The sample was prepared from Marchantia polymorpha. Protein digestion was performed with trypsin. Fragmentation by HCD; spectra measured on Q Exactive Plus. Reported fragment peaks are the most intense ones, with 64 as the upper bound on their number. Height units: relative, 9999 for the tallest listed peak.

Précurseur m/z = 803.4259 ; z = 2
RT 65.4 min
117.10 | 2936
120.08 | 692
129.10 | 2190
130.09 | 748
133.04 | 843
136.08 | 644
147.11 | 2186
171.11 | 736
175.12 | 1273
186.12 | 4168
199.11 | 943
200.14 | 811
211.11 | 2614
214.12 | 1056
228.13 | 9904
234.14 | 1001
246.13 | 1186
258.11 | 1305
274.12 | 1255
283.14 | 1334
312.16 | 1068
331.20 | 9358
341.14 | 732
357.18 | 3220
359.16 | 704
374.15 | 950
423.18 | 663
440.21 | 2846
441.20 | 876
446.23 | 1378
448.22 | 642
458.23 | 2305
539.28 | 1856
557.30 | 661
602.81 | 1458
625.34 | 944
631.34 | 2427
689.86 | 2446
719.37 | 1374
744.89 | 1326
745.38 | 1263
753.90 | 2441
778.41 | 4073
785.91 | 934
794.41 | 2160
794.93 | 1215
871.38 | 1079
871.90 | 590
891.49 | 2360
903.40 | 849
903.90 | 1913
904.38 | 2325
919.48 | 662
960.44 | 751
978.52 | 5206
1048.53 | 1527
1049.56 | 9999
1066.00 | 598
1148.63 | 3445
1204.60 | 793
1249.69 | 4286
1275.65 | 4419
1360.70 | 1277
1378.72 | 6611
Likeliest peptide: VQETVASIFGKDPSK
P(correct): 0.99
Mods: none
Elemental formula: C71H116N18O24
Calculated mass: 1604.8410 Da
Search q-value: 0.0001
Protein match: Uncharacterized protein (AXG93_1962s1700, A0A176WF98)
Location: 407-421
Organism: Marchantia polymorpha
Precursor neutral mass: 1604.837 Da
Peak assignments: 1049.56 (y(10)+), 228.13 (b(2)+), 331.20 (y(3)+), 1378.72 (y(13)+), 978.52 (y(9)+), 1275.65 (b(12)+), 1249.69 (y(12)+), 186.12 (GK internal), 778.41 (y(7)+), 1148.63 (y(11)+), 357.18 (b(3)+), 440.21 (b(4)-H2O+), 211.11 (b(2)-NH3+), 689.86 (y(13)++), 753.90 (y(14)++), 631.34 (y(6)+), 891.49 (y(8)+), 458.23 (b(4)+), 129.10 (y(1)-H2O+), 147.11 (y(1)+), 794.41 (parent-H2O++), 539.28 (b(5)-H2O+), 446.23 (y(4)+), 744.89 (y(14)-H2O++), 258.11 (QE internal), 1360.70 (y(13)-H2O+), 745.38 (y(14)-NH3++), 234.14 (y(2)+), 625.34 (y(12)++), 441.20 (b(4)-NH3+), 200.14 (a(2)+), 130.09 (y(1)-NH3+), 171.11 (VA internal), 341.14 (QET-H2O internal), 359.16 (QET internal), 120.08 (imm F), 557.30 (b(5)+), 448.22 (FGKD internal)